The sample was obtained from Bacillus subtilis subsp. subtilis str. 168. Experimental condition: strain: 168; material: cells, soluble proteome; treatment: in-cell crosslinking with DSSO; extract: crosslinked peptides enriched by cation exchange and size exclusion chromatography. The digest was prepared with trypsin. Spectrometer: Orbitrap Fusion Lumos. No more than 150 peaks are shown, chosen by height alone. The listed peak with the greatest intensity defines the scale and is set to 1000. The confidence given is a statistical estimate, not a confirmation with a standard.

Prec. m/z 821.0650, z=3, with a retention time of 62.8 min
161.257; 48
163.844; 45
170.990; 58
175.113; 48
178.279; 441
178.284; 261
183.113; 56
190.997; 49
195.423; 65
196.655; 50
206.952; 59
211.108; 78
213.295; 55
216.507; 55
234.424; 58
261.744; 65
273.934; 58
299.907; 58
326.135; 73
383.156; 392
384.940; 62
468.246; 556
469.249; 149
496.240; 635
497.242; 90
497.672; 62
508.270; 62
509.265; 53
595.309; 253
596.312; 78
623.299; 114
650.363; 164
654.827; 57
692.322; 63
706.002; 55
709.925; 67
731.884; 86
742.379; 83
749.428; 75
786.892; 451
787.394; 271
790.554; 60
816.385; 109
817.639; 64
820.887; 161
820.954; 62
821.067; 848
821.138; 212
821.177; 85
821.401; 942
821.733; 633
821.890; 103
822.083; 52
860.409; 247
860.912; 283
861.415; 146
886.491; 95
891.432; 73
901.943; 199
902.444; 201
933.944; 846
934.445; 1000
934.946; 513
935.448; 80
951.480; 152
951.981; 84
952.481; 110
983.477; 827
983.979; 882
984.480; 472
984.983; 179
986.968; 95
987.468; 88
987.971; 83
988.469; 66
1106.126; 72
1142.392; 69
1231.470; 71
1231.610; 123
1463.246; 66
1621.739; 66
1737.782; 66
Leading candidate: (pyro)-QVDGIVFM(ox)GGNITDEHVAEFKR
Certainty: confident
Modified residues: cyclisation to pyroglutamate on the N-terminus and oxidation on M8; Theoretical neutral mass: 2460.1744 Da; Mass error: -0.5 ppm; Intensity explained: 76%; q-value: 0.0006; From protein: Catabolite control protein A (ccpA, P25144); Taxon: Bacillus subtilis; Measured neutral mass: 2460.173 Da; Order taken from the database: Q1-V2, G9-I12, T13-D14, A18-R22
Assigned peaks: a2 (183.113), b2 (211.108), b3 (326.135), b4 (383.156), a5 (468.246), a5 iso1 (469.249), b5 (496.240), b5 iso1 (497.242), y8^2 (508.270), b6 (595.309), b6 iso1 (596.312), y5 (650.363), b7 (742.379), y6 (749.428), y14^2 (786.892), y14^2 iso1 (787.394), precursor^3 (821.067), precursor^3 iso1 (821.401), precursor^3 iso2 (821.733), y15^2 (860.409), y15^2 iso1 (860.912), y15^2 iso2 (861.415), y7 (886.491), y16-CH4SO^2 (901.943), y16-CH4SO^2 iso1 (902.444), y16^2 (933.944), y16^2 iso1 (934.445), y16^2 iso2 (934.946), y16^2 iso3 (935.448), y17-CH4SO^2 (951.480), y17-CH4SO^2 iso1 (951.981), y17-CH4SO^2 iso2 (952.481), y17^2 (983.477), y17^2 iso1 (983.979), y17^2 iso2 (984.480), y17^2 iso3 (984.983), y10 (1231.610)